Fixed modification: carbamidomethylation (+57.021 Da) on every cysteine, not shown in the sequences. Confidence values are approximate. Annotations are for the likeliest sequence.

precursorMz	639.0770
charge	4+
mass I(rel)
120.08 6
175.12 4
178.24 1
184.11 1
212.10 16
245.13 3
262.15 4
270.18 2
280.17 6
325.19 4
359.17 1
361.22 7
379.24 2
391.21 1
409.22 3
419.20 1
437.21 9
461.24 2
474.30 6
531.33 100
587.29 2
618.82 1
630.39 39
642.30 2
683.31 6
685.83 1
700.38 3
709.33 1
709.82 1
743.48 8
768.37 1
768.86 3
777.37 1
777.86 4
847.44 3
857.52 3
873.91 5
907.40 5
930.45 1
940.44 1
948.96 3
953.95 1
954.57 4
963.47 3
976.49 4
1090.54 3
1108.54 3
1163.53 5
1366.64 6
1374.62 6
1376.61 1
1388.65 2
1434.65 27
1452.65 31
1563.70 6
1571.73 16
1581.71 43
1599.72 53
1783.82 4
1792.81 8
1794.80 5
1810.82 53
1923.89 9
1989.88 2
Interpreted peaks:
120.08  Imm-F
175.12  y1
184.11  internal PN-28
212.10  internal PN
245.13  y2-17
262.15  y2
270.18  internal LVG
325.19  internal PNL
359.17  internal FPN
361.22  y3
409.22  a4
419.20  b4-18
437.21  b4
474.30  y4
531.33  y5
630.39  y6
683.31  b12(2+)
743.48  y7
857.52  y8
953.95  b17-17(2+)
954.57  y9
1388.65  b13-64
1434.65  b13-18
1452.65  b13
1571.73  a14
1581.71  b14-18
1599.72  b14
1792.81  b16-18
1810.82  b16
1923.89  b17
Proposed peptides: {"EVAHPLRDGM[+15.9949]NESFPNLVGLVSR": "99%"}
Modifications: oxidation on M10; Theoretical neutral mass: 2552.2806 Da; Precursor error: -0.7 ppm; Protein: Failed axon connections (LOC113495770, A0A7E5VQC0); Protein positions: 277-299; Organism: Trichoplusia ni; Measured neutral mass: 2552.279 Da; Order not shown by the fragments: E1-H4, P5-E12

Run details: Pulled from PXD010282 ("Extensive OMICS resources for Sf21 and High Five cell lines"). Species in the dataset: Spodoptera frugiperda and Trichoplusia ni. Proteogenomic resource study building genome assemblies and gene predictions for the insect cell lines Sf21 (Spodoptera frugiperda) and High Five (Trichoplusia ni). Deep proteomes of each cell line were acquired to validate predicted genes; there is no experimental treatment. Sample conditions: strain: High Five; material: cells; extract: tryptic peptides, high pH reversed-phase prefractionated; method: MaxQuant Andromeda peak list, HCD FTMS. Proteins were proteolysed with trypsin. Fragment m/z values are singly charged equivalents where a charge could be assigned, and as recorded otherwise.